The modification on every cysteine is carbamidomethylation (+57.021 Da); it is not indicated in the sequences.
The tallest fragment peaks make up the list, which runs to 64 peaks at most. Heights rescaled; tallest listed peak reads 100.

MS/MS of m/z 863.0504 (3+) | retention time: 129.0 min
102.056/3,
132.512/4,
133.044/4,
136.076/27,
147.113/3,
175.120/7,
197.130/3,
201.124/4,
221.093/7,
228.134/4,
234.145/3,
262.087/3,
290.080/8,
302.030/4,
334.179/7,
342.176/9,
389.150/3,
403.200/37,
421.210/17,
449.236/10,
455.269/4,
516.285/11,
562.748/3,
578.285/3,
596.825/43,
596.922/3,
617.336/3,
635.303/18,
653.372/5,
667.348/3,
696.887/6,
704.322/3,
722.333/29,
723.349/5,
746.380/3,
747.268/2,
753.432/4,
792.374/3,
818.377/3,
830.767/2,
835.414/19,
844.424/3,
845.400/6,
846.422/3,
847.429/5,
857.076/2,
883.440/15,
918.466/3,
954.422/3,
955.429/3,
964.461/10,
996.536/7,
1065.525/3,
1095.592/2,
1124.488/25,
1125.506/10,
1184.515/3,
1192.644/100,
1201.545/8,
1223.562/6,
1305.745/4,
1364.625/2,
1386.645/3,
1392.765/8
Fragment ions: 102.056 (immonium E); 133.044 (immonium C(cam)); 136.076 (immonium Y); 147.113 (y1); 228.134 (b2); 234.145 (y2); 342.176 (b3); 389.150 (int VCE); 449.236 (y5); 455.269 (b4); 562.748 (y11++); 578.285 (y6); 635.303 (y7); 667.348 (b6-H2O); 704.322 (y8-H2O); 722.333 (y8); 835.414 (y9); 964.461 (y10); 1124.488 (y11); 1184.515 (b11-NH3); 1201.545 (b11); 1223.562 (y12)
Putative peptide: INNLTESDQGEYVCEISGEGGTSK, probability 0.90
Molecular formula: C105H167N29O45S | Calculated mass: 2586.1392 Da | Precursor mass error: -3.8 ppm | Bonds covered: 14 of 23 | Order not fixed by the main ion series: I1-N2, T5-E11, G20-T22

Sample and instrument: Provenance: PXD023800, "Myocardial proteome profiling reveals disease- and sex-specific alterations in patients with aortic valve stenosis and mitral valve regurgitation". The sample derives from Homo sapiens. The sample: run type: pooled QC; method: Q Exactive HF-X, label-free data-dependent acquisition, unfractionated. Proteins were digested with trypsin. The peptide ions were fragmented by HCD.